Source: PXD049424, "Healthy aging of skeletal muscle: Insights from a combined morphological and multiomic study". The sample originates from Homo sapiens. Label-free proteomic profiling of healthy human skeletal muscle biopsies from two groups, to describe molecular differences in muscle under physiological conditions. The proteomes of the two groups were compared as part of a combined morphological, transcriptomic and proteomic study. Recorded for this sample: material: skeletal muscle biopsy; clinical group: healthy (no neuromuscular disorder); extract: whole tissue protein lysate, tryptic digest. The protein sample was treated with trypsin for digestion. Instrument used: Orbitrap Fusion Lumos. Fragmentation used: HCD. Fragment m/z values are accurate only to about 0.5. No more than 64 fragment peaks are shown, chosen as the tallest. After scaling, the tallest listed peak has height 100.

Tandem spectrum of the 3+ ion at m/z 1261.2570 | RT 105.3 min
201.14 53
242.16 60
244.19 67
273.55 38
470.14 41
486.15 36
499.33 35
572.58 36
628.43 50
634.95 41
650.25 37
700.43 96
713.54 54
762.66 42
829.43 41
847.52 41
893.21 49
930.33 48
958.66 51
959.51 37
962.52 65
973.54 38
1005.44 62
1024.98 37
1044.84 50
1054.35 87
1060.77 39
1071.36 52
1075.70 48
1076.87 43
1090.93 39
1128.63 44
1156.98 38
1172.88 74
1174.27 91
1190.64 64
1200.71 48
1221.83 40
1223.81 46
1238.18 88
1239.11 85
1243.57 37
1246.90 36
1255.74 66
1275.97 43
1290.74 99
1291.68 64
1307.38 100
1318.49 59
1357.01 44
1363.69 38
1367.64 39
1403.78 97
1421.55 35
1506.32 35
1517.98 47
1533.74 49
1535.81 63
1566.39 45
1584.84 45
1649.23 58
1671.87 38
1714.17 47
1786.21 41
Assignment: DLQEEVDELVHLYGLEDDHELGDEFVDENIPR
Confidence: very likely
Formula: C164H245N41O62 | Calculated monoisotopic mass: 3780.7279 Da | Matched intensity: 22% | Backbone bonds with an ion: 8 of 31 | Protein: Fibronectin type III and SPRY domain-containing protein 2 (FSD2, A1L4K1) | Residues the ladder does not order: D1-E4, E5-D7, L9-H11, L12-E20, G22-D27, N29-R32
Annotated peaks: 499.33: y4, 628.43: y5, 1290.74: y11, 1403.78: y12, 1238.18: y21 2+, 1649.23: y28 2+, 486.15: b4, 829.43: b7, 958.66: b8, 1246.90: b21 2+, 201.14: a2, 959.51: b8 iso1, 1291.68: y11 iso1